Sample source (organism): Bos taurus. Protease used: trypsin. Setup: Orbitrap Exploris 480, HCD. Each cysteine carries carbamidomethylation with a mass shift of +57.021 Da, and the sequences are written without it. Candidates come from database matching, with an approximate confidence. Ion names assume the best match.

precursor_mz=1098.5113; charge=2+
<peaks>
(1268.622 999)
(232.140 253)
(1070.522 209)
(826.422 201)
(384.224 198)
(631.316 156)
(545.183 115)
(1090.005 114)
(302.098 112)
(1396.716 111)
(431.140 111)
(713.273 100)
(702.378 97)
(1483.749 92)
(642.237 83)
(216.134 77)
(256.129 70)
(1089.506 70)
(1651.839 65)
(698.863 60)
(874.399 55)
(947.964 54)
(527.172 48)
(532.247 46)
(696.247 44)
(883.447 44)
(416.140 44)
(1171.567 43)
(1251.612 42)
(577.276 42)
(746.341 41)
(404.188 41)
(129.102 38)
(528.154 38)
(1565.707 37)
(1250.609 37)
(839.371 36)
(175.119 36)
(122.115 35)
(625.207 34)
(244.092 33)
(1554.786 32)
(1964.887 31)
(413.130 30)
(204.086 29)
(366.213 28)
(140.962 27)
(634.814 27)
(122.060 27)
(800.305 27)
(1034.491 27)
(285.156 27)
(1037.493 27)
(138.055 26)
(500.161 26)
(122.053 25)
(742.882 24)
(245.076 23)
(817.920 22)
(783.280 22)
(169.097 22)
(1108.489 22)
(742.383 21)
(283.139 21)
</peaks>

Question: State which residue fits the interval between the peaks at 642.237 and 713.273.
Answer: The peaks are 71.036 apart, matching alanine (A) with residue mass 71.037.

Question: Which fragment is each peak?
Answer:
  175.119 y1
  232.140 y2
  404.188 y4
  532.247 y5
  631.316 y6
  746.341 y7
  874.399 y8
  1070.522 y10
  1171.567 y11
  1268.622 y12
  634.814 y12(2+)
  1396.716 y13
  698.863 y13(2+)
  1483.749 y14
  742.383 y14(2+)
  1554.786 y15
  1651.839 y16
  826.422 y16(2+)
  883.447 y17(2+)
  947.964 y18(2+)
  302.098 b3
  431.140 b4
  545.183 b5
  642.237 b6
  713.273 b7
  800.305 b8
  1565.707 b15
  1964.887 b19
  1250.609 y12-H2O
  413.130 b4-H2O
  527.172 b5-H2O
  528.154 b5-NH3
  625.207 b6-NH3
  696.247 b7-NH3
  783.280 b8-NH3
  1108.489 b11-H2O
  1089.506 p-H2O(2+)
  1090.005 p-NH3(2+)
  169.097 internal PA
  216.134 internal SK
  244.092 internal EN
  245.076 internal DE
  256.129 internal PAS
  283.139 internal NPA
  285.156 internal VQG
  384.224 internal PASK
  416.140 internal GDEN
  742.882 y14(2+) isotope
  1251.612 y12-H2O isotope

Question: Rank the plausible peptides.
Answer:
- [+42.0106]-SGDENPASKPTPVQDVQGDGR 99%

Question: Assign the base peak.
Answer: m/z 1268.622 = y12; the last 12 residues (PTPVQDVQGDGR), charge 1+.

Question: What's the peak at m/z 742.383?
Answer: m/z: 742.383 | Ion: y14(2+) | Description: the last 14 residues (SKPTPVQDVQGDGR), charge 2+

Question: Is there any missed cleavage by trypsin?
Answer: The peptide contains none.

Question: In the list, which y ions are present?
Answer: y1, y2, y4, y5, y6, y7, y8, y10, y11, y12, y13, y14, y15, y16, y17 and y18.